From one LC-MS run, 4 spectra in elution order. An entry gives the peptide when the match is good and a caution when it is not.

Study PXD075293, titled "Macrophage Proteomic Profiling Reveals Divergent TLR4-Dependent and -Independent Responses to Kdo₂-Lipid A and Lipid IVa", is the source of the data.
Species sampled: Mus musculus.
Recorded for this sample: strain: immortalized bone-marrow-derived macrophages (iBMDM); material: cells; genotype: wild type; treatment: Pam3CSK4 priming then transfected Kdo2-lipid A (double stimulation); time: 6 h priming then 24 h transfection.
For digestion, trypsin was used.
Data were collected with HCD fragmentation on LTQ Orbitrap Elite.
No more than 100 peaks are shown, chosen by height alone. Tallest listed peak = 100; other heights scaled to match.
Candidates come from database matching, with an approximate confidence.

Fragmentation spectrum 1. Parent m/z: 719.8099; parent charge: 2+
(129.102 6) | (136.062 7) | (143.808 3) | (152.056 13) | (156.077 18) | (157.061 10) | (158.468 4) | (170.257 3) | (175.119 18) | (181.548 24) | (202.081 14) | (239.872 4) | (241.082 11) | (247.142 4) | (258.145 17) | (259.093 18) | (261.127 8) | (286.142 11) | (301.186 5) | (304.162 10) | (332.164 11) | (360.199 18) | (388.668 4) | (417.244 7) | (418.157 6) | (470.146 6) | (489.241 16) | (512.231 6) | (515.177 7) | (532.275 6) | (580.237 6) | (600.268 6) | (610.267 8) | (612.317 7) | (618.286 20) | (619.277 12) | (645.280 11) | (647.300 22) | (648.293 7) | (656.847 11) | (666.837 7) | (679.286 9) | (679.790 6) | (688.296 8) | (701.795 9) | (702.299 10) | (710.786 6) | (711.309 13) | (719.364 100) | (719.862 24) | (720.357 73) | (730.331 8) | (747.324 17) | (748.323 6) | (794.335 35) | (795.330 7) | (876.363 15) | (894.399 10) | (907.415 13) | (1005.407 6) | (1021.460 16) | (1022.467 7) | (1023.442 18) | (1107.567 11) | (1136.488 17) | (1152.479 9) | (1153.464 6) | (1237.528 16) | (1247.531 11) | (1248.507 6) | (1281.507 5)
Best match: [+57.0215]-GSTDNLM[+15.9949]DDIER
Match confidence: 0.60
Lower-ranked matches: nothing close
Fragment annotation:
y1+: 175.119
y2+: 304.162
y3+: 417.244
y4+: 532.275
y5+: 647.300
y6+: 794.335
y7+: 907.415
y8+: 1021.460
y9+: 1136.488
y10+: 1237.528
y10++: 619.277
b2+: 202.081
b4+: 418.157
b6+: 645.280
y6-CH4SO+: 730.331
y6-H2O++: 388.668
y10-H2O++: 610.267
b5-NH3+: 515.177
y8+ M+1: 1022.467

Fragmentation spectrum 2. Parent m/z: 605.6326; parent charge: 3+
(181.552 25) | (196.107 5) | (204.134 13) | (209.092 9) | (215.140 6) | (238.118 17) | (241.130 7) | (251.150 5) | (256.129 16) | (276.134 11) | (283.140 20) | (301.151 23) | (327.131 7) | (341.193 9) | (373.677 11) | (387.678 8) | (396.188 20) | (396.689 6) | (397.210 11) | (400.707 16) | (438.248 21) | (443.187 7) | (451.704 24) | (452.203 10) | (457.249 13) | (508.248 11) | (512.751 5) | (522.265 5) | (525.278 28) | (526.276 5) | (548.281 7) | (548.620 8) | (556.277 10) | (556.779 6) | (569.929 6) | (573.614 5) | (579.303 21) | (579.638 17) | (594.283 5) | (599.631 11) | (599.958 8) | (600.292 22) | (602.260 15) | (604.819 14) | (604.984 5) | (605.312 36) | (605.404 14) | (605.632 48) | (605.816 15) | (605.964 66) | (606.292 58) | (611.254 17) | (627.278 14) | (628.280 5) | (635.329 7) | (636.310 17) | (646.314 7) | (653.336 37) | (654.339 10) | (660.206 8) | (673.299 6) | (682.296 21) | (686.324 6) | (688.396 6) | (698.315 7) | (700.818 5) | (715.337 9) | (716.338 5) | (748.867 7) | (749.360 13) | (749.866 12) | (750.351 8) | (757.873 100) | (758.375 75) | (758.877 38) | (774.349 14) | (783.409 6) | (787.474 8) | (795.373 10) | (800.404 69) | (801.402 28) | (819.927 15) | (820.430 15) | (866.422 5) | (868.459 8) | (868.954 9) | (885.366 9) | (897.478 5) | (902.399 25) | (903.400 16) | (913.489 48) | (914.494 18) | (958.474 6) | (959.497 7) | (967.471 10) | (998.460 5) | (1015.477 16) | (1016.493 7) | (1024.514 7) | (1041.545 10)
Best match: DK[+57.0215]PDNFQLFQSPHGK
Match confidence: 0.35
Lower-ranked matches: [+57.0215]-DKPDNFQLFQSPHGK, probability 0.25; D[+57.0215]KPDNFQLFQSPHGK, probability 0.15
The doubt is over which residue is modified.
Fragment annotation, assuming the first:
y2+: 204.134
y3+: 341.193
y4+: 438.248
y5+: 525.278
y6+: 653.336
y7+: 800.404
y7++: 400.707
y8+: 913.489
y8++: 457.249
y9+: 1041.545
y13++: 757.873
b2+: 301.151
b5+: 627.278
b6+: 774.349
b6++: 387.678
b7+: 902.399
b7++: 451.704
b8+: 1015.477
b8++: 508.248
y6-H2O+: 635.329
y6-NH3+: 636.310
y9-NH3+: 1024.514
y13-H2O++: 748.867
y13-NH3++: 749.360
b2-H2O+: 283.140
b7-NH3+: 885.366
b7-NH3++: 443.187
b8-NH3+: 998.460
precursor-H2O+++: 599.631
precursor-NH3+++: 599.958
precursor+++: 605.632
int(FQ): 276.134
int(PDN): 327.131
int(PDNFQ): 602.260
int(PDNFQL): 715.337
b7++ M+1: 452.203
precursor+++ M+1: 605.964
b5+ M+1: 628.280
y6+ M+1: 654.339
int(PDNFQL) M+1: 716.338
y13-NH3++ M+1: 749.866
y13++ M+1: 758.375
y13++ M+2: 758.877
y7+ M+1: 801.402
b7+ M+1: 903.400
y8+ M+1: 914.494

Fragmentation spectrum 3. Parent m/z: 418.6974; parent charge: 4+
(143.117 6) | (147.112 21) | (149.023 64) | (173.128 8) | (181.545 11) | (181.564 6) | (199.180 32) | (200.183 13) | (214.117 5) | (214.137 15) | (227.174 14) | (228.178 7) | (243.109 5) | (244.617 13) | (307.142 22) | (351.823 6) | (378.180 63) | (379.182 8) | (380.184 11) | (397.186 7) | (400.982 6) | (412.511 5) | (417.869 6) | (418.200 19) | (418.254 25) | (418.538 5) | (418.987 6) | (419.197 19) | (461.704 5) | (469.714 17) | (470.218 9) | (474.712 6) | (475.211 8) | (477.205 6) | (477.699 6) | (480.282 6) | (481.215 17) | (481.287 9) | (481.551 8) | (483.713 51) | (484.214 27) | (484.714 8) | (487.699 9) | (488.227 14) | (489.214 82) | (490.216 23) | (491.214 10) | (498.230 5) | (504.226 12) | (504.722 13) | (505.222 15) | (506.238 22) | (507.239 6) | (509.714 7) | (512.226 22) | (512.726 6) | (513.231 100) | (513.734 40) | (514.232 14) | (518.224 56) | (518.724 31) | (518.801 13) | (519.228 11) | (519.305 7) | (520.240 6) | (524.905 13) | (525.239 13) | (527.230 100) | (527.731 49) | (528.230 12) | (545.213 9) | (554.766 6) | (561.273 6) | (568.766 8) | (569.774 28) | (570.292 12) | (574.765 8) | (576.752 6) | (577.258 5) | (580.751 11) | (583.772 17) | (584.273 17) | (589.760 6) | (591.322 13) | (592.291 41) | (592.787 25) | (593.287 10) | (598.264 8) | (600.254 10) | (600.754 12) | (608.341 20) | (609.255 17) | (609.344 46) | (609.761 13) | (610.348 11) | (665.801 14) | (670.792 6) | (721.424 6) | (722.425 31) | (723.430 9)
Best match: VNQIGSVTESLQAC[+57.0215]K plus a calcium ion in place of two protons (+37.947 Da), site not determined
Match confidence: 0.45
Lower-ranked matches: VNQIGSVTESIQAC[+57.0215]K with a calcium ion in place of two protons (+37.947 Da); the site is not settled, probability 0.45
These differ only by I and L, which have the same mass.
Fragment annotation, assuming the first:
y1+: 147.112
y2+: 307.142
y3+: 378.180
y4+: 506.238
y8++: 487.699
y10++: 580.751
y11++: 609.255
y12++: 665.801
b2+: 214.117
y4-H2O+: 488.227
y4-NH3+: 489.214
y11-H2O++: 600.254
y3+ M+1: 379.182
y4-NH3+ M+1: 490.216
y4+ M+1: 507.239
y11-H2O++ M+1: 600.754
y11++ M+1: 609.761

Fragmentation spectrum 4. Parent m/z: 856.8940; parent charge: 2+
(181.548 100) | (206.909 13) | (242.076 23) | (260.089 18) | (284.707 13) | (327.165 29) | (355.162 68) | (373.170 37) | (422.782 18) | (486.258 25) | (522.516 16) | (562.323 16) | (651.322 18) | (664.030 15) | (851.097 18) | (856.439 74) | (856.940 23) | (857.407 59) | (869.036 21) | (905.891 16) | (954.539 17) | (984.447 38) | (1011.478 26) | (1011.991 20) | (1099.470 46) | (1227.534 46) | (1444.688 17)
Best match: [+57.0215]-DSLLQDGEFTM[+15.9949]DLR
Match confidence: 0.35
Lower-ranked matches: nothing close
Fragment annotation:
y5+: 651.322
y8+: 984.447
y9+: 1099.470
y10+: 1227.534
b2+: 260.089
b3+: 373.170
b4+: 486.258
b2-H2O+: 242.076
b3-H2O+: 355.162